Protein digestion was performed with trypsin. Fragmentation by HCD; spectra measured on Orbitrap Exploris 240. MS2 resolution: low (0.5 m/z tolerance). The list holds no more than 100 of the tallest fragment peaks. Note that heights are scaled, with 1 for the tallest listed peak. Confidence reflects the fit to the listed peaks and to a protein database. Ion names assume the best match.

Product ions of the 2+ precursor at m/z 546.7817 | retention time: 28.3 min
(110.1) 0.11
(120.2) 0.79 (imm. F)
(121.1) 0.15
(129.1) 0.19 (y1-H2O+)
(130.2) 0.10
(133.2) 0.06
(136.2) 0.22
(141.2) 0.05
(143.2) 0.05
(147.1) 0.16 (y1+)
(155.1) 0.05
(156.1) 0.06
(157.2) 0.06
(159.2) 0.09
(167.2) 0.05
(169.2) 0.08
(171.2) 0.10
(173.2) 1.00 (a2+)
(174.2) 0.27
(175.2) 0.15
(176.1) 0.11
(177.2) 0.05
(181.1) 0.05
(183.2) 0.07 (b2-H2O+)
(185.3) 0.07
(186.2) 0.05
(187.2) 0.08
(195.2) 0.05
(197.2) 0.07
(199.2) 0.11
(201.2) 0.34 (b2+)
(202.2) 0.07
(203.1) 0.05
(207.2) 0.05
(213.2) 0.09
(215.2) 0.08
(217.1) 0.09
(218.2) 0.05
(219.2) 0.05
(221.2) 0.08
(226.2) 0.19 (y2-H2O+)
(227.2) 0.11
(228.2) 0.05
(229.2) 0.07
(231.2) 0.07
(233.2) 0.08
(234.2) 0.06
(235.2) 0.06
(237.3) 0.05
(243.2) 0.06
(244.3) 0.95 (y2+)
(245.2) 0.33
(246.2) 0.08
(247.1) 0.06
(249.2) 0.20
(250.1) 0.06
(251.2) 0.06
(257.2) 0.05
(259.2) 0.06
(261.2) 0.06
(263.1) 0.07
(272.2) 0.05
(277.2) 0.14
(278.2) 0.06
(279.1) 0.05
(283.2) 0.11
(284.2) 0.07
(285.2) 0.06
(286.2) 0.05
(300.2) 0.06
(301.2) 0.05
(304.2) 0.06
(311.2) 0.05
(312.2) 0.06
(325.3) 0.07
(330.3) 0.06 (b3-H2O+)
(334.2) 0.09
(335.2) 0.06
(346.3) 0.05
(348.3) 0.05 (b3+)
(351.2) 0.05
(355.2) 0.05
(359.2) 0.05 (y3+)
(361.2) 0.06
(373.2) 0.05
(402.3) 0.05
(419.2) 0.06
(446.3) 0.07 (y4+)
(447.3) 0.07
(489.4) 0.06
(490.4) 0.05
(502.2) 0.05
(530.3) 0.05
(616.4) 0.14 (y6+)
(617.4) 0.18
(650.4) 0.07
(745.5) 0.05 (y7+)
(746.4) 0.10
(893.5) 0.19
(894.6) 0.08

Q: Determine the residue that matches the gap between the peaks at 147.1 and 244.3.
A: The two peaks differ by 97.2; this matches proline (P), residue mass 97.1.

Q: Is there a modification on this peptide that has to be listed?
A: No, none.

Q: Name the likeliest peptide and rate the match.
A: SLFEGLSDPK, probability 99%

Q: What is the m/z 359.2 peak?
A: The peak at m/z 359.2 comes from y3+, that is, the last 3 residues (DPK), charge 1+.